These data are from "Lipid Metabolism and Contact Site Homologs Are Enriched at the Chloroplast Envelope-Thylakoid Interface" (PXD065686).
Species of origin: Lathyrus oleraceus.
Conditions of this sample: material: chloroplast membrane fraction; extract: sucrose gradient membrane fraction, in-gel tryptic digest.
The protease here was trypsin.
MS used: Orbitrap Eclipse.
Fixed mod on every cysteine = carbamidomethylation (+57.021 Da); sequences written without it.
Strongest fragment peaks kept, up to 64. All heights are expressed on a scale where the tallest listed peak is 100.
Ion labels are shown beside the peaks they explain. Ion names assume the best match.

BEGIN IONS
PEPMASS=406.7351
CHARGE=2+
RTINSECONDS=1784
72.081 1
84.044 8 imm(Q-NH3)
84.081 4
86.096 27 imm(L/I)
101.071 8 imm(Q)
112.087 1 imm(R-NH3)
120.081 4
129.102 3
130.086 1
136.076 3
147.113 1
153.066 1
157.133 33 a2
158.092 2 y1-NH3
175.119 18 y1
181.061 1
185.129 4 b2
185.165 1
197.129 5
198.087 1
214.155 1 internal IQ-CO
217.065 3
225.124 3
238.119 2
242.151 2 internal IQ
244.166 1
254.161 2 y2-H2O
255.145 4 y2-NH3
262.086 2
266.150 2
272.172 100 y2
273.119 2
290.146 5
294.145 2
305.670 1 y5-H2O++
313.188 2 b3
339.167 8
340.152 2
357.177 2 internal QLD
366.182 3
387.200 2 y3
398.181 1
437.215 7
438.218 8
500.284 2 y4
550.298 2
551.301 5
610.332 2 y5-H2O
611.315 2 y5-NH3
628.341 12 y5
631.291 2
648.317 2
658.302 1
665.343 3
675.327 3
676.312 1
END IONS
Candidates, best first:
  AIQLDPR - 99%
Elemental formula: C35H61N11O11
Calculated mass: 811.4552 Da
Share of listed intensity explained: 71%
Protein match: Uncharacterized protein (KIW84_064100, A0A9D4WBP2)
Position in protein: 96-102
Order taken from the database: A1-I2